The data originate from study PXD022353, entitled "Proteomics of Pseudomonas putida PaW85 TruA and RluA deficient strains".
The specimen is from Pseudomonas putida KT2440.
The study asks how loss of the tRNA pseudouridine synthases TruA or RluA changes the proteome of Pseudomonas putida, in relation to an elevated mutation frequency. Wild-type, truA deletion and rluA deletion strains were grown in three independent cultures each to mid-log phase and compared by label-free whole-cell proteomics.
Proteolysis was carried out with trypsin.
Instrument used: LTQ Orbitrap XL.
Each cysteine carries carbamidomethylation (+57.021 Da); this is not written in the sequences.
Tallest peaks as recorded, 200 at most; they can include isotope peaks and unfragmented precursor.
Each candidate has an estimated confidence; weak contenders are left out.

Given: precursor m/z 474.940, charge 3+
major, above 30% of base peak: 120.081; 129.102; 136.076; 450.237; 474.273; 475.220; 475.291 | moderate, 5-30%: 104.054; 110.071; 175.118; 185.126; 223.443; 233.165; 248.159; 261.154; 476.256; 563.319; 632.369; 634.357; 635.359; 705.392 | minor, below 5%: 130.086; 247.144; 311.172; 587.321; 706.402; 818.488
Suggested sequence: LYGSLALAALAMTK
Certainty: 0.90
Modified residues: none | Chemical formula: C65H111N15O18S | Theoretical neutral mass: 1421.7952 Da | Bond coverage: 5 of 13 | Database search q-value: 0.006 | Protein match: Dihydropteroate synthase (folP, Q88DV2) | Location: 243-256 | Taxon: Pseudomonas putida
Annotated peaks: 104.054 Imm-M, 129.102 y1-18, 130.086 y1-17, 136.076 Imm-Y, 185.126 internal-LA, 248.159 y2, 450.237 y4, 563.319 y5, 587.321 b6-18, 634.357 y6, 635.359 y6 M+1, 705.392 y7